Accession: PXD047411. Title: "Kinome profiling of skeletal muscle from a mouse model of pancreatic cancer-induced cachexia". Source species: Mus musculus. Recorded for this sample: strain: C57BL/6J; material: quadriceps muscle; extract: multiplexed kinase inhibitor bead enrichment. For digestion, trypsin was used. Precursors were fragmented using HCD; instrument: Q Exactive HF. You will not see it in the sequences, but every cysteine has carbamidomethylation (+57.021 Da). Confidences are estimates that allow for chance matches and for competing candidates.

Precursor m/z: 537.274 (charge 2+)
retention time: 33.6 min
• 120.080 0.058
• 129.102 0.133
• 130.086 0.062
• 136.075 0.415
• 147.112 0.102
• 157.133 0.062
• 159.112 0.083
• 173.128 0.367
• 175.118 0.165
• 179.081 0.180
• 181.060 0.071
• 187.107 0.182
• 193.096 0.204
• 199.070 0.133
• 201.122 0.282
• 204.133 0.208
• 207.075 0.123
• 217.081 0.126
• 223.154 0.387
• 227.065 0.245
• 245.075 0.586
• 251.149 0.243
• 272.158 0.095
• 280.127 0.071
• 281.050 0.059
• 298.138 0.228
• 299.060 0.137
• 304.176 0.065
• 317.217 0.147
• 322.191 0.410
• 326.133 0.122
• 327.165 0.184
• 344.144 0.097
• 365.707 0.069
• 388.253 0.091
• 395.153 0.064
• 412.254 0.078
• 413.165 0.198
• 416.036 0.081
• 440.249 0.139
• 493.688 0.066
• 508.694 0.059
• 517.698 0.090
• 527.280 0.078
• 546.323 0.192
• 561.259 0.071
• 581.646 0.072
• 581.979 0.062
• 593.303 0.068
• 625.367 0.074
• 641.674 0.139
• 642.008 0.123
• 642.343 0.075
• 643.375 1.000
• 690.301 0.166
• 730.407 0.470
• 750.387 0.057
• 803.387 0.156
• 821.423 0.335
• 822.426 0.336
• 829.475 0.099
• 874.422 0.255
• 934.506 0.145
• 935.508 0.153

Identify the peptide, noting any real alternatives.
EDVSPGTAIGK, probability 99%

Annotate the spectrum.
643.375	y7
245.075	b2
730.407	y8
322.191	y7^2
227.065	b2-H2O
204.133	y2
413.165	b4-H2O
546.323	y6
327.165	internal PGTA
187.107	y2-NH3
317.217	y3
440.249	internal PGTAI
129.102	y1-H2O
217.081	a2
326.133	b3-H2O
147.112	y1
829.475	y9
344.144	b3
388.253	y4
625.367	y7-H2O
365.707	y8^2
130.086	y1-NH3

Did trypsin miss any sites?
None present.

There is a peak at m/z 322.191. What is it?
For m/z 322.191, the assignment is y7^2: the last 7 residues (PGTAIGK), charge 2+.